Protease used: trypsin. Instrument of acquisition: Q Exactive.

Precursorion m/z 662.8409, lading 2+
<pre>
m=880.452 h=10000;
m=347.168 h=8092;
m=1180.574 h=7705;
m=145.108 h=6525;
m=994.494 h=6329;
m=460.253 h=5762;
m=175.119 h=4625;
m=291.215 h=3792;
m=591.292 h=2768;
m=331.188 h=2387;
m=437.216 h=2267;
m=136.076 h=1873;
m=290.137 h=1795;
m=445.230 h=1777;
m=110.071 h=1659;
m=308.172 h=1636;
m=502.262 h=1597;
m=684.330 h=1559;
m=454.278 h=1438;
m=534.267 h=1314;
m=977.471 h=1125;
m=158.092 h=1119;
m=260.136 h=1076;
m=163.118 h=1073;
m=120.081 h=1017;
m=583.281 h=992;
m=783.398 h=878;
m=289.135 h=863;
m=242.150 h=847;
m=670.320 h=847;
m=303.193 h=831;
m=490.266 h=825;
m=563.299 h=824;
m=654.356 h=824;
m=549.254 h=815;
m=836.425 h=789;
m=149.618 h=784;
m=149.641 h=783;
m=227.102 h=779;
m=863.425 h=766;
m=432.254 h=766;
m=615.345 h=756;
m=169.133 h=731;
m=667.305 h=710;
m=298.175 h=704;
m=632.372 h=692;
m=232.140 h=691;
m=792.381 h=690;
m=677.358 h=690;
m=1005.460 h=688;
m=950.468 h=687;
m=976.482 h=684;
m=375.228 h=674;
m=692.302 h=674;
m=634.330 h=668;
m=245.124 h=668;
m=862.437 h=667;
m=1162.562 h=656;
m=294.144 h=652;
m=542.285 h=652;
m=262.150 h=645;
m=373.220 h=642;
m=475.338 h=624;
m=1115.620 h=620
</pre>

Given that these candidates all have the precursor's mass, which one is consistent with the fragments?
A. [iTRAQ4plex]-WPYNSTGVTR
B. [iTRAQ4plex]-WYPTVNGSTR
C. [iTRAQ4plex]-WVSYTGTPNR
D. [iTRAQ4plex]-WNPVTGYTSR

Candidate D.

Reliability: high
Marked peaks: {"880.45": "y8", "145.11": "cleaved tag", "994.49": "y9", "175.12": "y1", "331.19": "b1", "136.08": "Imm-Y", "445.23": "b2", "684.33": "y6", "977.47": "y9-NH3", "158.09": "y1-NH3", "583.28": "y5", "783.40": "y7", "303.19": "a1", "863.43": "y8-NH3", "667.31": "y6-NH3", "298.18": "internal PVT", "976.48": "y9-H2O", "245.12": "y2-NH3", "862.44": "y8-H2O", "542.29": "b3", "262.15": "y2"}